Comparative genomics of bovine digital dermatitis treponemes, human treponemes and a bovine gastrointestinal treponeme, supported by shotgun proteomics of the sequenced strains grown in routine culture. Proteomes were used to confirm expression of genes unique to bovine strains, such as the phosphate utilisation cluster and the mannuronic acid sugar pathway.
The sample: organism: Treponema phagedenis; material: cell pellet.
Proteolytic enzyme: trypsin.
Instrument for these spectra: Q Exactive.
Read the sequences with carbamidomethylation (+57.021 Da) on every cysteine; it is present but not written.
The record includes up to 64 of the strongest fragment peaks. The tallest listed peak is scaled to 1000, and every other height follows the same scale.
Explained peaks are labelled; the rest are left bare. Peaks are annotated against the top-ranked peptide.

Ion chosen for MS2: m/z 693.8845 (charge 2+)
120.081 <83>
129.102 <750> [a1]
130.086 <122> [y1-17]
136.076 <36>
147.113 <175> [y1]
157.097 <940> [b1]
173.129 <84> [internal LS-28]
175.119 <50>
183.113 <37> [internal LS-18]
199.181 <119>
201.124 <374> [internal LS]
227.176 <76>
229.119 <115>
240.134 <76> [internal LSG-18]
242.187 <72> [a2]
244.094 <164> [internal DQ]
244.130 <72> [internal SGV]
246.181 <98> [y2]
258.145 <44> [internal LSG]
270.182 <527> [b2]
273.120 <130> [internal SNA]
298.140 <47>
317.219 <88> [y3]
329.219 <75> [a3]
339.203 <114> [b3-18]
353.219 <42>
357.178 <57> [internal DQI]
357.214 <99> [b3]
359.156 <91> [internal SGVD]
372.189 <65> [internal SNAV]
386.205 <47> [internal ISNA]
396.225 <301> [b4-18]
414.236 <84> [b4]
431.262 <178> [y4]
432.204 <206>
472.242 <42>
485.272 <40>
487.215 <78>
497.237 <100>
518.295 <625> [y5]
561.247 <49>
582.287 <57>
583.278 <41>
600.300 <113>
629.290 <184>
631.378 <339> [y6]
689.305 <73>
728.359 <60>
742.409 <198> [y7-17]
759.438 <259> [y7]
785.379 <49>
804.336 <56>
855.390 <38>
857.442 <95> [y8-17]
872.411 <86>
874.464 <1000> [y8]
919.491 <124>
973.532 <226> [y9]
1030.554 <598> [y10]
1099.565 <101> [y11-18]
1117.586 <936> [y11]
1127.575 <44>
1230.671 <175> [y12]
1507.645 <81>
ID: [+43.0058]-LLSGVDQISNAVK [0.85]
Formula: C59H103N17O21
Calculated monoisotopic mass: 1385.7514 Da
Mass error: +2.2 ppm
Bonds covered: 12 of 12
From protein: Chaperonin GroEL (groL, A0A0B7GQ81)